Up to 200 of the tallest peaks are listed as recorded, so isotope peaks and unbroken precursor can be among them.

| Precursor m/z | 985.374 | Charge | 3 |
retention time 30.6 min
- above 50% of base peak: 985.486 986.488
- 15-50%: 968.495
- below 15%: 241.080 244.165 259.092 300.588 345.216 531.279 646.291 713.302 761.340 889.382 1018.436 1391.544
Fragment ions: 244.17 -> y2 +PK, 345.22 -> y3 +T, 531.28 -> y5 +GE, 646.29 -> y6 +D, 889.38 -> y8 +EN, 1018.44 -> y9 +E, 1391.54 -> y12 +DEE, 259.09 -> b2 +EE, 241.08 -> b2-H2O
Peptide: EELEQQTDGDC(+57.02)EEDEEEENDGETPK
Probability: 90%
Calculated mass: 2953.1051 Da; Matched intensity: 27%; Observed mass: 2953.100 Da

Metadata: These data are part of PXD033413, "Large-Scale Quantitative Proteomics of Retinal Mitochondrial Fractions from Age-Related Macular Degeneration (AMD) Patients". The origin of the sample is Homo sapiens. Label-free quantitative proteomics of organelle (mitochondria)-enriched fractions of retinal pigment epithelium from human donor eyes, comparing donors without AMD (Minnesota Grading System stage 1) with donors with early AMD (stage 2). The aim is to find dysregulation of the RPE mitochondrial proteome during the transition from healthy aging to early AMD. Sample details: material: retinal pigment epithelium, organelle-enriched fraction; clinical group: early AMD (Minnesota Grading System stage 2). The proteins were cleaved with trypsin. The mass spectrometer was Orbitrap Fusion Lumos.